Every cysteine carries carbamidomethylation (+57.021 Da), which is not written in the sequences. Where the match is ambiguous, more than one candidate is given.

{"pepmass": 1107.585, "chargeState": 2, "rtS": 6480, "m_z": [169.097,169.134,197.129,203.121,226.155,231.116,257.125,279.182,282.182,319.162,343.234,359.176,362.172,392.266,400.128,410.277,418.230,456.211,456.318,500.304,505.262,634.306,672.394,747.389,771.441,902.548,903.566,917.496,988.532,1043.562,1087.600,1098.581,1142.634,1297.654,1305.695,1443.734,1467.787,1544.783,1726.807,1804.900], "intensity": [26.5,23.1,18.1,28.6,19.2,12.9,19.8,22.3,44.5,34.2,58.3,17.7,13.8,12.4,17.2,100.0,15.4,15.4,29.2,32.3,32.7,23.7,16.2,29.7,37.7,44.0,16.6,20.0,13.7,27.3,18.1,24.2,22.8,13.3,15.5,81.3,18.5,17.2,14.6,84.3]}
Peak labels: 319.16 (y3 +GDK) | 418.23 (y4 +V) | 505.26 (y5 +S) | 634.31 (y6 +E) | 747.39 (y7 +I) | 917.50 (y9 +GI) | 988.53 (y10 +A) | 1087.60 (y11 +V) | 1443.73 (y15) | 1544.78 (y16 +T) | 1804.90 (y18 +PY) | 226.16 (b2 +KP) | 410.28 (b4 +AL) | 771.44 (b7 +PYT) | 1467.79 (b15) | 279.18 (b3-H2O) | 392.27 (b4-H2O) | 1098.58 (prec-H2O(2+)) | 169.10 (internal PA) | 282.18 (internal PAL) | 362.17 (internal PYT) | 456.21 (internal PGSDV)
Best candidate: KPALPYTPGSDVAGIIESVGDK
Conf.: 99%
Theoretical neutral mass: 2213.1580 Da | Bonds covered: 12 of 21 | From protein: Quinone oxidoreductase (Cryz, P47199) | Protein positions: 62-83 | Order not shown by the fragments: K1-P2, A3-L4, P5-Y6, P8-D11, G14-I15, G20-K22
Probable second peptide in the scan: MVQQCCTYVEEITDLPVK, 2+, precursor 1107.02. Ions: 231.12 (b2) | 343.23 (y3) | 359.18 (b3) | 456.32 (y4) | 672.39 (y6) | 1043.56 (y9) | 1142.63 (y10) | 1305.70 (y11) | 1726.81 (y14)

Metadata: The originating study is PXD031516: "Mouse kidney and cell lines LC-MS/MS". Origin (species): Mus musculus. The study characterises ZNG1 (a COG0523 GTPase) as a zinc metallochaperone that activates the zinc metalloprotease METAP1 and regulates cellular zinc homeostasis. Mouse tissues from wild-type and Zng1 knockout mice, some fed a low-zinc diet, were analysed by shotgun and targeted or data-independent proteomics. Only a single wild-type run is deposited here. Sample details: genotype: wild type. Digest: trypsin. Fragmentation: HCD.